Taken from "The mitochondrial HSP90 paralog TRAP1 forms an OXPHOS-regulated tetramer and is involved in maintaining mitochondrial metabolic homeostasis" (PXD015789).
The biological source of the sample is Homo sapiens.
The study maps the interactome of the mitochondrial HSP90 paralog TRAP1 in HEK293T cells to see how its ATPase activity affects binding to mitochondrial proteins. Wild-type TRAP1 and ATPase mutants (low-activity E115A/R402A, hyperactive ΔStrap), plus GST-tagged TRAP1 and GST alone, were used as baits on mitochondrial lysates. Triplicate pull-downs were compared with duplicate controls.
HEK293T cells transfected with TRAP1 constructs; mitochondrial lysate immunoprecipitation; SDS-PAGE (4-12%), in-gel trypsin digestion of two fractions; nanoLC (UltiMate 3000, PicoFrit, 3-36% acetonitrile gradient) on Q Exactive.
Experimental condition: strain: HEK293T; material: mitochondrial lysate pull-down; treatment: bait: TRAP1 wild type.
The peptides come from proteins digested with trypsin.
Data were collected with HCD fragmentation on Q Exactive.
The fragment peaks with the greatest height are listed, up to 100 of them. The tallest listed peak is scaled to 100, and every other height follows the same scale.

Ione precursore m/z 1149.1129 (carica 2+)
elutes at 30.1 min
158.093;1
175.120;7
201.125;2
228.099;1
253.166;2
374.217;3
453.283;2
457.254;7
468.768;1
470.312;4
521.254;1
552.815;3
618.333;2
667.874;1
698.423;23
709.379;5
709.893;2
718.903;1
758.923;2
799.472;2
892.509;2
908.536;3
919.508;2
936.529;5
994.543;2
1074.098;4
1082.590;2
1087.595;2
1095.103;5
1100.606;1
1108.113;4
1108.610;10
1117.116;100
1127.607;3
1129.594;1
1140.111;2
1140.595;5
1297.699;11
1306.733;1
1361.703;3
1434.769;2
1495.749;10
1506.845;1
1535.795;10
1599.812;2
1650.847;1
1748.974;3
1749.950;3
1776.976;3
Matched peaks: parent-CH4SO^2+ = 1117.12, b6 = 698.42, y13-CH4SO = 1297.70, y5-CH4SO = 457.25, y1 = 175.12, b8 = 936.53, parent-NH3^2+ = 1140.60, b4 = 470.31, a16 = 1748.97, b16 = 1776.98, b10^2+ = 552.82, y4 = 374.22, a8 = 908.54, y13 = 1361.70, y14-CH4SO = 1434.77, b11^2+ = 618.33, b14-H2O^2+ = 758.92, b8-NH3 = 919.51, b7 = 799.47, b4-NH3 = 453.28, b10-NH3 = 1087.60, parent-H2O^2+ = 1140.11, y15 = 1599.81, b2 = 201.13, y5 = 521.25, b12^2+ = 667.87, y1-NH3 = 158.09, y16-CH4SO = 1650.85
Match: VTLRLDTHPAMVTVLEM[Oxidation]GAAR
Estimated probability: 99%
Competing matches: none in contention
Modified residues: oxidation on M17; Monoisotopic mass: 2296.2032 Da; Explained intensity: 74%; Cleavages seen: 11 of 20; Protein's organism: Homo sapiens; Precursor neutral mass: 2296.211 Da; Order taken from the database: V1-T2, L3-R4, L5-D6, P9-A10, T13-E16, G18-A20